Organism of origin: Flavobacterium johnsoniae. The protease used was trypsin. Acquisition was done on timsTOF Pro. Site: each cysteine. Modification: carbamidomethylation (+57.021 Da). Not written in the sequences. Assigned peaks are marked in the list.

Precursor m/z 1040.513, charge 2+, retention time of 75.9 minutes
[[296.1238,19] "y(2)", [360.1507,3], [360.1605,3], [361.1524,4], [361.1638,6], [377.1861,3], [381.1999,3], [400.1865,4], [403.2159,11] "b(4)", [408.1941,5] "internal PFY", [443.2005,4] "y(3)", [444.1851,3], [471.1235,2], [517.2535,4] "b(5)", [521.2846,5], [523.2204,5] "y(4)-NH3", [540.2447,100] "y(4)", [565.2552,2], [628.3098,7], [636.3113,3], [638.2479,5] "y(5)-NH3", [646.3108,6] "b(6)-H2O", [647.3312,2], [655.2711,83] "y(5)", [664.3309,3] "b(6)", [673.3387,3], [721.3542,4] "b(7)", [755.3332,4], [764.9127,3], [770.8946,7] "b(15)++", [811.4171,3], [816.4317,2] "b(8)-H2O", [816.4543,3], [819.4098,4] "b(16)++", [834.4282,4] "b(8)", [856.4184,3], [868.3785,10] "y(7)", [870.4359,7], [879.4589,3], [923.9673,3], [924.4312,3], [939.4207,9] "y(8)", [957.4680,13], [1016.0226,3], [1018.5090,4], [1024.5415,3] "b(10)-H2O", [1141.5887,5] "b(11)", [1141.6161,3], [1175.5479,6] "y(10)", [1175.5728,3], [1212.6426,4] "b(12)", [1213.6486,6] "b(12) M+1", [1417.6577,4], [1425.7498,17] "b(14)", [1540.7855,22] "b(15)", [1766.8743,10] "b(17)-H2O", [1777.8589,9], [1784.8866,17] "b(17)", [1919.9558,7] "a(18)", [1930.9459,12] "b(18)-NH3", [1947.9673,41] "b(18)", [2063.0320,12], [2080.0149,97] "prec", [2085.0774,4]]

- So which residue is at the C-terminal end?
  Asparagine, symbol N.

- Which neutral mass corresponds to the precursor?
  Evaluating 2 × (m/z − 1.00728) gives 2079.011 Da.

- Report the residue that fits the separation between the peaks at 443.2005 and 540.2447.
  A residue mass of 97.0528, that of proline (P), matches the observed gap of 97.0442.

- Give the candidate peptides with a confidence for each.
  1) TTVTNFGLAHVANVDPFYN (0.99)